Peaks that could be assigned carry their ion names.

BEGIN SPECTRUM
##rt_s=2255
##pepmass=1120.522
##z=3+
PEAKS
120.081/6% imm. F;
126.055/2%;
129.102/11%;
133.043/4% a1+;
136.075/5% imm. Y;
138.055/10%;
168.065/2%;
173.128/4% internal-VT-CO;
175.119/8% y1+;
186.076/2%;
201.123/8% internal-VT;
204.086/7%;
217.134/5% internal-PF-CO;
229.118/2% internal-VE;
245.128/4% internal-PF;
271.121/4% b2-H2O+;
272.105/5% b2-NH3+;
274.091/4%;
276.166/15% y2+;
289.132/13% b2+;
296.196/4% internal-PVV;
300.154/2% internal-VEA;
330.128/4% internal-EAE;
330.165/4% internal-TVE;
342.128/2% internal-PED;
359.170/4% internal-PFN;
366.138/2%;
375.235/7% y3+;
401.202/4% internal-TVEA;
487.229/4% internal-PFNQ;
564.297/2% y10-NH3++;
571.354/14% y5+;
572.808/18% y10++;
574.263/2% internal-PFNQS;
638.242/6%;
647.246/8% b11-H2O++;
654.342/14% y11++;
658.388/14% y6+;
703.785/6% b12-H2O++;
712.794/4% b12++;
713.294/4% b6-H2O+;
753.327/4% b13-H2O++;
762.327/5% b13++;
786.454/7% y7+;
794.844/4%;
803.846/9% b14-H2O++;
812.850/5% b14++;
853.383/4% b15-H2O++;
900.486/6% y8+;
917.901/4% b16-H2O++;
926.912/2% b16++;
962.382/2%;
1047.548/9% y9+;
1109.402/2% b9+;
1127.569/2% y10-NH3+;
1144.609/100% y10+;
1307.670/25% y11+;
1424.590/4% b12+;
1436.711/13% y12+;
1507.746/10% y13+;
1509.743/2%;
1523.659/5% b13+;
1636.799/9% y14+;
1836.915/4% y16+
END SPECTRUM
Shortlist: {"C(+57.02)KPEDTAC(+57.02)M(+15.99)TTLVTVEAEYPFNQSPVVTR": "very high, 98%"}
PTMs: carbamidomethylation on C1, carbamidomethylation on C8 and oxidation on M9
Calculated mass: 3358.5520 Da
Intensity explained: 89%
Bond coverage: 18 of 28
Order taken from the database: C1-K2, P3-M9, T10-L12, P25-V26

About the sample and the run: Sample: Homo sapiens. Fragmentation mode: HCD.